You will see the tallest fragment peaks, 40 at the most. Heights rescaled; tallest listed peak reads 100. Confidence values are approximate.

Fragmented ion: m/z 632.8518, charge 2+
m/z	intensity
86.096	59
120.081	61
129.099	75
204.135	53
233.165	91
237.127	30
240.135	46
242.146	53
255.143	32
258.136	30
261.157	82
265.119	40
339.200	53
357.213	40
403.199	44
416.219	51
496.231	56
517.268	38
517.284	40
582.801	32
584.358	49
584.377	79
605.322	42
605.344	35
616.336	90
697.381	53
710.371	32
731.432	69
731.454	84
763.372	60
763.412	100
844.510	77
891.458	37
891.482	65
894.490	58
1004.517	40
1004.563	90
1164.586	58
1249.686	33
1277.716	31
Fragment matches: L/I immonium 86.096, F immonium 120.081, a2+ 233.165, y2-NH3+ 255.143, b2+ 261.157, y4+ 416.219, y5+ 517.268, y6+ 616.336, y7+ 763.412, y8+ 891.458
Best candidate: LFLQFVTGSPR
P(correct): 99%
Competing matches: nothing close
Mods: none
Chemical formula: C60H93N15O15
Error: -6.7 ppm
Intensity explained: 29%
Bonds covered: 6 of 10
From protein: E3 ubiquitin-protein ligase TRIP12 (TRIP12, Q14669)
Protein positions: 1913-1923
Order not shown by the fragments: L1-F2, G8-R11

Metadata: Sample species: Homo sapiens. Conditions of this sample: material: induced pluripotent stem cells; strain: 32R1-P32. For digestion, trypsin was used. Which instrument? TripleTOF 5600.